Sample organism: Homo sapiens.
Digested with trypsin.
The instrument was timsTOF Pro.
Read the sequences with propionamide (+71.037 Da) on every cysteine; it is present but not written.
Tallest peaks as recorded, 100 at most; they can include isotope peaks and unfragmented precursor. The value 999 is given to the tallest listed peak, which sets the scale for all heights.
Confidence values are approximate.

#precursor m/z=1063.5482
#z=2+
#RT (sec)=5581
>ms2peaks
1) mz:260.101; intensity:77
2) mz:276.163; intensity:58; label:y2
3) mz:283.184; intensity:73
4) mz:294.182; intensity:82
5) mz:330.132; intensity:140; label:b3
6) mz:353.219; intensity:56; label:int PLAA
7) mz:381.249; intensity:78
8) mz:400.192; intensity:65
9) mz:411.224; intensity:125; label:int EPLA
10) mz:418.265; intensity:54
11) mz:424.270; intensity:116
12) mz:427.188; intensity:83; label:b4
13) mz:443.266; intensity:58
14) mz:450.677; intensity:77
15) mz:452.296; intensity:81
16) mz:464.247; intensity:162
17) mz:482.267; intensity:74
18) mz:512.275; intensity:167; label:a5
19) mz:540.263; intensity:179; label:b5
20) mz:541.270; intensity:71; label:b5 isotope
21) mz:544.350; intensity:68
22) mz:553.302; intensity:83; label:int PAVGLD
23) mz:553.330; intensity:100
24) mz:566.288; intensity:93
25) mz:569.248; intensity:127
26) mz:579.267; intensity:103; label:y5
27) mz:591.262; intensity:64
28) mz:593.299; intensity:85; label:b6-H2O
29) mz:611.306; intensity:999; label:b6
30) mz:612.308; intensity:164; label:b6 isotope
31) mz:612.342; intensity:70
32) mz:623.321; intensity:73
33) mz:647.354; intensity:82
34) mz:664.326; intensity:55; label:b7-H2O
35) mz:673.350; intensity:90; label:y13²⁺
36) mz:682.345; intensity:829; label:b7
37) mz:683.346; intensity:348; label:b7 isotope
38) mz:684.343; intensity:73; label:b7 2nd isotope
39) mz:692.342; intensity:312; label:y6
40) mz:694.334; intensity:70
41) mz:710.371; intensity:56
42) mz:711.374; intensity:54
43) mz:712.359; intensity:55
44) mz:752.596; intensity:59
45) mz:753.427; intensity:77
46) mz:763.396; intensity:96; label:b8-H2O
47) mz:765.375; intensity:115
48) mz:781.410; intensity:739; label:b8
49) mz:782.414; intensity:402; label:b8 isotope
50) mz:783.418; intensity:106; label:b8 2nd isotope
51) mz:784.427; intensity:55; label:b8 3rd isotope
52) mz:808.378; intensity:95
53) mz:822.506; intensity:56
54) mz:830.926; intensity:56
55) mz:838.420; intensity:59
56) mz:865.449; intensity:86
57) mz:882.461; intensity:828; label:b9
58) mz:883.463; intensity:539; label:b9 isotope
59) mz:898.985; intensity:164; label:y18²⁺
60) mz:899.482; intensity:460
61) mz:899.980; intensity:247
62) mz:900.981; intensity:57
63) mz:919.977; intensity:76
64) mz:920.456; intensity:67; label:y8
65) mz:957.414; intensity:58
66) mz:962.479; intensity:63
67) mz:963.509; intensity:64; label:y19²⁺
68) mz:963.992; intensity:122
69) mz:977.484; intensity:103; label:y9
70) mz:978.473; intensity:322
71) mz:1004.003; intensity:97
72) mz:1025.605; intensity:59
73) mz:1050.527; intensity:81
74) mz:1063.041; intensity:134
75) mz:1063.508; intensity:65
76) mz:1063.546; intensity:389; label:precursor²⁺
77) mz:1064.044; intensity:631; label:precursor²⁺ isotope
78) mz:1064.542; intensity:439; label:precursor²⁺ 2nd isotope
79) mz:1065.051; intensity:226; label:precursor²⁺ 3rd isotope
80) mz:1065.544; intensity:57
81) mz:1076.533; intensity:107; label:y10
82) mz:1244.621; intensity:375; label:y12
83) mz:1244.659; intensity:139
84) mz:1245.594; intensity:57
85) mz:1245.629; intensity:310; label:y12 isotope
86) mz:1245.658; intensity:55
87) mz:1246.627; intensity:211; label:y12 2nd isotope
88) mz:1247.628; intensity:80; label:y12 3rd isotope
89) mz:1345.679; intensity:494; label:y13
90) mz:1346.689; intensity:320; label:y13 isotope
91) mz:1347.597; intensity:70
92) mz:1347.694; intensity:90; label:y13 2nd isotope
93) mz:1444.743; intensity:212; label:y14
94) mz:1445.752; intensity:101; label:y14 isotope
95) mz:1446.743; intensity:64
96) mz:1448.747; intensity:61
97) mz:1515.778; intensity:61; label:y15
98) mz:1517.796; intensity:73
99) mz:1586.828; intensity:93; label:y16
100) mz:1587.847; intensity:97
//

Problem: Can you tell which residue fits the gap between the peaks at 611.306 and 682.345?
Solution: The interval measures 71.039 and matches alanine (A), residue mass 71.037.

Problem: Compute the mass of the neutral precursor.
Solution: Multiplying (m/z − 1.00728) by 2 gives a neutral mass of 2125.082 Da.

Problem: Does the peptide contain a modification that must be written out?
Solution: No modification to report.

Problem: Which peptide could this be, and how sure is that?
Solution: AEEPLAAVTPAVGLDLGMDTR
Chance of being right: 99%

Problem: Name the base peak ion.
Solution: For m/z 611.306, the assignment is b6: the first 6 residues (AEEPLA), charge 1+.

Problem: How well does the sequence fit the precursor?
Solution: Since the calculated m/z is 1063.5435, the error works out to +4.4 ppm.